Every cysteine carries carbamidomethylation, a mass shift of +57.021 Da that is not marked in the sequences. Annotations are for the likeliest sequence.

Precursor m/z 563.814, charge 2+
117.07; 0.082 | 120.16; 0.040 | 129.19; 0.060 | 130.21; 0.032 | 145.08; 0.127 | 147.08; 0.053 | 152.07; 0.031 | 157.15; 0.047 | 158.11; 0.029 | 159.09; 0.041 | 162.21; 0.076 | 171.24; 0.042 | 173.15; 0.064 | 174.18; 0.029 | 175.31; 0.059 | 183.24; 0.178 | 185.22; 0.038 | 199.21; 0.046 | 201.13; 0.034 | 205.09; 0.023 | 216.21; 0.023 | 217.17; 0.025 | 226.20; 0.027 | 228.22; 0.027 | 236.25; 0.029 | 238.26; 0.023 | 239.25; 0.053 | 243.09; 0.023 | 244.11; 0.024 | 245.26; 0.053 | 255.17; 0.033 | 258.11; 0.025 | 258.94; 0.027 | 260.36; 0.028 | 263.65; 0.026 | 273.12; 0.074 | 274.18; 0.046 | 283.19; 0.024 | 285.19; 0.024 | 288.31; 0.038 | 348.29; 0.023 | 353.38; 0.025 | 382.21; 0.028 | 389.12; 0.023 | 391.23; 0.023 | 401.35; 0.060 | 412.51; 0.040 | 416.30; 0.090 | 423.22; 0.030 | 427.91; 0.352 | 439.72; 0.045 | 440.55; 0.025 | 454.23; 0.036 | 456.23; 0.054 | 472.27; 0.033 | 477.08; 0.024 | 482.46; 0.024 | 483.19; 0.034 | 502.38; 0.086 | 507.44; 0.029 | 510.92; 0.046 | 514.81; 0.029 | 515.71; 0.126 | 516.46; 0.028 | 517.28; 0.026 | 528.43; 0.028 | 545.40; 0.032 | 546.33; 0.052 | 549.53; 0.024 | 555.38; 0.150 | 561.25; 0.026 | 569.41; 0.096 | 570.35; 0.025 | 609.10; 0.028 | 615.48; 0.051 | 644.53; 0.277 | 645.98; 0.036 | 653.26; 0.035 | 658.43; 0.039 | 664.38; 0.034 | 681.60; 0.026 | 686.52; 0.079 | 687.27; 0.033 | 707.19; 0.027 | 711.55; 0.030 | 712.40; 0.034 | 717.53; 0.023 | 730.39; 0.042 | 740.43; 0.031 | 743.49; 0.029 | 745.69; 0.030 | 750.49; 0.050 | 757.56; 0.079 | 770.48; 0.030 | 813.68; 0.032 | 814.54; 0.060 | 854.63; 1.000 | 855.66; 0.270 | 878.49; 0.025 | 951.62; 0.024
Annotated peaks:
y1 +R: 175.31
y2 +I: 288.31
y3 +Q: 416.30
y4 +V: 515.71
y5 +E: 644.53
y6 +I: 757.56
y7 +P: 854.63
y7(2+): 427.91
b2 +SG: 145.08
b3 +Q: 273.12
b7: 711.55
b3-18: 255.17
a2: 117.07
a3: 245.26
y7+i: 855.66
Ranked matches:
#1 SGQPIEVQIR | near certain
Modifications: none; Intensity explained: 45%; Cleavages seen: 8 of 9; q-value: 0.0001; Source protein: GTP pyrophosphokinase (DR_1838, Q9RTC7); Position in protein: 385-394; Species: Deinococcus radiodurans; Neutral mass: 1125.613 Da

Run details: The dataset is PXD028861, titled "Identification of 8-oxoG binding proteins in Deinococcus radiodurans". organism=Deinococcus radiodurans R1 = ATCC 13939 = DSM 20539. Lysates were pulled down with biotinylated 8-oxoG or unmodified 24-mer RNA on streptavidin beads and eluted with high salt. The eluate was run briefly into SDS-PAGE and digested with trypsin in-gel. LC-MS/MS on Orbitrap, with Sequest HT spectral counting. Experimental condition: strain: R1 (ATCC 13939); material: whole-cell lysate; genotype: wild type; treatment: 8-oxoG-modified RNA bait; medium: TGY; time: harvested at OD600 0.8; extract: RNA affinity pull-down eluate. Proteins were digested with trypsin. Acquired with HCD fragmentation. Fragments were measured at unit resolution, so match them within 0.5 m/z.